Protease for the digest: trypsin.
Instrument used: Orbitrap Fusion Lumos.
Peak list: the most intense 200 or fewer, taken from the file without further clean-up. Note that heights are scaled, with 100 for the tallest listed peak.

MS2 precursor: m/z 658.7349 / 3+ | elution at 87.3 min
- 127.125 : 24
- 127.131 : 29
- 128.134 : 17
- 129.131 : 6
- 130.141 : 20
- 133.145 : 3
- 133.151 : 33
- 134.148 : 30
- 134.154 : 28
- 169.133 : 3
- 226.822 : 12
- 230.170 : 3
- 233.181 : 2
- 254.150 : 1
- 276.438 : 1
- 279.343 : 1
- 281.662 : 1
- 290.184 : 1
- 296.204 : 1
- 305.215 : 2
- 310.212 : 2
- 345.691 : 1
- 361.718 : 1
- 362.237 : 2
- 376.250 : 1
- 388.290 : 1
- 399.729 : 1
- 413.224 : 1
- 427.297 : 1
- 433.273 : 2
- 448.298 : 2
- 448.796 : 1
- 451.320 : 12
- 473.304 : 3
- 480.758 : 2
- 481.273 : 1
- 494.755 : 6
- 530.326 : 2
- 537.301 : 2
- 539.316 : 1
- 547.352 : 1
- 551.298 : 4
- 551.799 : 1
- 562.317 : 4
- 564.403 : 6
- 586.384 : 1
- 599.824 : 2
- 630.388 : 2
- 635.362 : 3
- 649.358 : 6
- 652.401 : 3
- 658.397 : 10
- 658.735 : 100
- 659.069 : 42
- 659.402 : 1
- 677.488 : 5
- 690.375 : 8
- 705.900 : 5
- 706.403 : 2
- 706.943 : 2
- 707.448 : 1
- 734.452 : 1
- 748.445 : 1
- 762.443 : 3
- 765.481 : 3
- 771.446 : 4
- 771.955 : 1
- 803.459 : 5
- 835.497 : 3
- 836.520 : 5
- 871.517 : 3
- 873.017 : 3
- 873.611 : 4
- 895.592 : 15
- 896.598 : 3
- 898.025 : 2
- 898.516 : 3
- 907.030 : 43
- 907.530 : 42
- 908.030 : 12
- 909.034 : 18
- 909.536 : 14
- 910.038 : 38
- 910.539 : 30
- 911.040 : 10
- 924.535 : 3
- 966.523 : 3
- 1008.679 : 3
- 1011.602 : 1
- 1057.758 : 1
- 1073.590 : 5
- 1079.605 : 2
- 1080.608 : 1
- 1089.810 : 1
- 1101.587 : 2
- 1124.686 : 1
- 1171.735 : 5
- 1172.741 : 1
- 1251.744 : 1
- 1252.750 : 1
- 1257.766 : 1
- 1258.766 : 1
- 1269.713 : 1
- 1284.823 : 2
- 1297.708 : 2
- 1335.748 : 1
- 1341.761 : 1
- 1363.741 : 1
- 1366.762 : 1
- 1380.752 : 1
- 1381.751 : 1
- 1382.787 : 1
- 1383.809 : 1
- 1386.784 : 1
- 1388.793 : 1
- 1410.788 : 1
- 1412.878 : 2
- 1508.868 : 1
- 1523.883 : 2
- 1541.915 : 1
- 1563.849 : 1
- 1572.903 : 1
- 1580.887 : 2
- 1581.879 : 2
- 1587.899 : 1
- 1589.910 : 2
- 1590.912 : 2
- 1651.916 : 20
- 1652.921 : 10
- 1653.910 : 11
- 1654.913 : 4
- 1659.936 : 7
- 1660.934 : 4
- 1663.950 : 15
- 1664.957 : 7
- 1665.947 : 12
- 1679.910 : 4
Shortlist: not identified